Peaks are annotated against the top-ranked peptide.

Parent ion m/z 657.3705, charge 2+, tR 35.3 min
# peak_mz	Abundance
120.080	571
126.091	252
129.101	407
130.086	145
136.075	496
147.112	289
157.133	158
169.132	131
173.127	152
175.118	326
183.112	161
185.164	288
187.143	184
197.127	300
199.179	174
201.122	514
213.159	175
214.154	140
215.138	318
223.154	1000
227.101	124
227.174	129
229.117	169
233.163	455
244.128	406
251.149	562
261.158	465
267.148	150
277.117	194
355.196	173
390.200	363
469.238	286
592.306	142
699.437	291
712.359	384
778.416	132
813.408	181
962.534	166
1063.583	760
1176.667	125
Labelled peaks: 175.118 y1+ +R, 778.416 y7+, 962.534 y9+ +AI, 1063.583 y10+ +T, 1176.667 y11+ +I, 251.149 b2+ +HI, 223.154 a2+, 136.075 Y immonium
Best match: HITAIYNLGVGR
P(correct): 0.90
Share of listed intensity explained: 30%
Neutral mass: 1312.726 Da
Order not shown by the fragments: A4-I5, Y6-G11

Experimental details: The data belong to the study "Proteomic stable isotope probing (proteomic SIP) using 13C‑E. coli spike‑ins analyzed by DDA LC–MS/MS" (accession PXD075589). Recorded for this sample: organism: mouse gut microbiome with Escherichia coli spike-in; material: feces peptides spiked with E. coli peptides; treatment: 13C-labeled E. coli peptide spike-in; dose: 50 atom% 13C. Digestion: trypsin. Instrument: Orbitrap Fusion; fragmentation: HCD.